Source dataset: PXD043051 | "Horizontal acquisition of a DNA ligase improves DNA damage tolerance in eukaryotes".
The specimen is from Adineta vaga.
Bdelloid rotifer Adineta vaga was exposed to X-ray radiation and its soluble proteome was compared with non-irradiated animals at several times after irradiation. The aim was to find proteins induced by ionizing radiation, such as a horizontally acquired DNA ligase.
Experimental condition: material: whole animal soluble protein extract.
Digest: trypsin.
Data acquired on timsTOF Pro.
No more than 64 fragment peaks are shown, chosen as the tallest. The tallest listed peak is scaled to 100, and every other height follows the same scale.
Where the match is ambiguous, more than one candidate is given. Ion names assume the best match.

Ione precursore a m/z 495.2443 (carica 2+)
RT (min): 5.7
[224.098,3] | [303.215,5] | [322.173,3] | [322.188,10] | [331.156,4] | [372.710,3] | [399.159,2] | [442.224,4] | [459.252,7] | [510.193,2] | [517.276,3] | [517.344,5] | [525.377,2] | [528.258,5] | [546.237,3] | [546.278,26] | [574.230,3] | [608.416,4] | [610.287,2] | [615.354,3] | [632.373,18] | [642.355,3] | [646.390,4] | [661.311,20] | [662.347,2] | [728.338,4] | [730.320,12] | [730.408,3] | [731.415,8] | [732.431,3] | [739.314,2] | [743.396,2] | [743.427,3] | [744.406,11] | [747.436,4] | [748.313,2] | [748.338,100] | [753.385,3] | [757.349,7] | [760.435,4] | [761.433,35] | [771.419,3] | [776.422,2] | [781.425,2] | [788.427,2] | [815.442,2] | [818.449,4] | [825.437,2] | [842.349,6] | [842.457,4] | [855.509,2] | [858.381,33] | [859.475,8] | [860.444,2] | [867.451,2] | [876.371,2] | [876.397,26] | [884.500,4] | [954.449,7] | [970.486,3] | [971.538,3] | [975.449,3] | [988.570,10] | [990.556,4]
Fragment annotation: 322.188 [y2 +FR] | 459.252 [y3 +H] | 546.278 [y4 +S] | 661.311 [y5 +D] | 331.156 [y5++] | 748.338 [y6 +S] | 876.397 [y7 +Q] | 442.224 [y3-NH3] | 730.320 [y6-H2O] | 858.381 [y7-H2O]
Candidates, best first:
- LQSDSHFR, 99%
PTMs: none; Chemical formula: C42H64N14O14; Calculated mass: 988.4726 Da; Intensity explained: 50%; Bond coverage: 6 of 7; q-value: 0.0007